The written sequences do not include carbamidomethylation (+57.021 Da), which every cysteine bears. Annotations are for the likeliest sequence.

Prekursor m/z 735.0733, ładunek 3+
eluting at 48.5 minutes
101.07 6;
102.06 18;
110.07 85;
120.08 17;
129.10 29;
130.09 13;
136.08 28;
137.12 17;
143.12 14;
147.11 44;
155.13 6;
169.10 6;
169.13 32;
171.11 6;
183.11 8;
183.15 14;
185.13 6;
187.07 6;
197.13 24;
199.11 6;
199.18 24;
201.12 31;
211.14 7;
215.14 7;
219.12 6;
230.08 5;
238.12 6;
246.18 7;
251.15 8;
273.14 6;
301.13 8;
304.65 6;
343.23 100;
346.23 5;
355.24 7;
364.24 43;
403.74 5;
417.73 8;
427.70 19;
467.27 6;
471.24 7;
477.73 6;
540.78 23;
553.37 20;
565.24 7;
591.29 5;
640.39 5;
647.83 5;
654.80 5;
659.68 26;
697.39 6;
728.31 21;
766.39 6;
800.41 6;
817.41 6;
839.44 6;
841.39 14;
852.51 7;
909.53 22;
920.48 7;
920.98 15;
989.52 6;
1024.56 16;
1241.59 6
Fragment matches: 147.11 y1, 246.18 y2, 343.23 y3, 553.37 y5, 852.51 y8, 909.53 y9, 1024.56 y10, 920.48 y17^2, 659.68 y18^3, 364.24 b3, 640.39 b5, 697.39 b6, 417.73 b7^2, 467.27 b8^2, 540.78 b9^2, 647.83 b11^2, 129.10 y1-H2O, 130.09 y1-NH3, 346.23 b3-H2O, 766.39 b14-H2O^2, 817.41 b15-NH3^2, 199.18 a2, 143.12 internal LG-CO, 169.13 internal PV-CO, 171.11 internal LG, 183.15 internal PI-CO, 197.13 internal PV, 199.11 internal PT, 211.14 internal PI, 251.15 internal LH, 273.14 internal HY-CO, 301.13 internal HY, 471.24 internal HYLG, 110.07 H immonium, 136.08 Y immonium
Matches:
1. LLHYLGHVM(+15.99)VN(+0.98)GPTTPIPVK (confidence 99%)
Mods: oxidation on M9 and deamidation on N11; Error: +5.0 ppm; Matched intensity: 71%; Cleavages seen: 14 of 19; From protein: Pyruvate carboxylase, mitochondrial (PC, P11498); Precursor neutral mass: 2202.198 Da; Order not shown by the fragments: Y4-L5, P13-T15, P16-I17

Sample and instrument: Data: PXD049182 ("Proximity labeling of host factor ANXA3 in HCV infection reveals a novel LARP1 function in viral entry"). Enzymatic digestion was performed using trypsin. Instrument: Q Exactive, HCD.